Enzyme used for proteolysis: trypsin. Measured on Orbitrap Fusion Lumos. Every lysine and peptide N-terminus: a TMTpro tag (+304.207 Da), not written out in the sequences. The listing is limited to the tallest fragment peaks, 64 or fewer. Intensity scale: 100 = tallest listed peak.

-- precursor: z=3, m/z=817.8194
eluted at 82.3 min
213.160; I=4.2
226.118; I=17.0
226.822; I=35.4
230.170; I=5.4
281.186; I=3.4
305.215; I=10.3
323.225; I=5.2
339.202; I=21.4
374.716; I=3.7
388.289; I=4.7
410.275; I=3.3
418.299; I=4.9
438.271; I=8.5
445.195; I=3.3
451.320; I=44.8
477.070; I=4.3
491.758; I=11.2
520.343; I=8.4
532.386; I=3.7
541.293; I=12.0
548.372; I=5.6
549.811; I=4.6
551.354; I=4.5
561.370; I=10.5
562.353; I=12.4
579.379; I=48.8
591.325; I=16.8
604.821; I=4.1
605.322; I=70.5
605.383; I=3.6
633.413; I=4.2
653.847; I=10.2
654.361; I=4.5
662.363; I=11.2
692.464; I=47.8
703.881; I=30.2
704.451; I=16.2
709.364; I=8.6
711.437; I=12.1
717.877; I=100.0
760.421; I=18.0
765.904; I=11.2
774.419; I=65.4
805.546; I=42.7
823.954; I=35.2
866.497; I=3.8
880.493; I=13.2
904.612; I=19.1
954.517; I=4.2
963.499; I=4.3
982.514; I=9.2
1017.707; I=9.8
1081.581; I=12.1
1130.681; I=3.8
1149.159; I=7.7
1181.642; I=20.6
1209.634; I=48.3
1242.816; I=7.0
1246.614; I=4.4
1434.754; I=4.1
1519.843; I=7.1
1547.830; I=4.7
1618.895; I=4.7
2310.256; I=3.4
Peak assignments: 451.320 is y1 +K | 579.379 is y2 +Q | 692.464 is y3 +L | 805.546 is y4 +L | 904.612 is y5 +V | 1017.707 is y6 +L | 1242.816 is y8 +PQ | 982.514 is b5 | 491.758 is b5^2+ | 1081.581 is b6 +V | 541.293 is b6^2+ | 1209.634 is b7 +Q | 605.322 is b7^2+ | 653.847 is b8^2+ +P | 1434.754 is b9 +Q | 717.877 is b9^2+ | 1547.830 is b10 +L | 774.419 is b10^2+ | 823.954 is b11^2+ +V | 880.493 is b12^2+ +L | 561.370 is y2-H2O | 562.353 is y2-NH3 | 709.364 is b9-NH3^2+ | 765.904 is b10-NH3^2+ | 954.517 is a5 | 1181.642 is a7 | 1519.843 is a10 | 213.160 is LV internal | 226.118 is QP internal | 339.202 is PQL internal | 438.271 is PQLV internal | 551.354 is PQLVL internal | 305.215 is whole tag
Plausible peptides:
#1 RFNMEVQPQLVLLQK (near certain)
Calculated monoisotopic mass: 2450.4329 Da
Precursor error: +1.4 ppm
Explained intensity: 75%
Residues the ladder does not order: R1-E5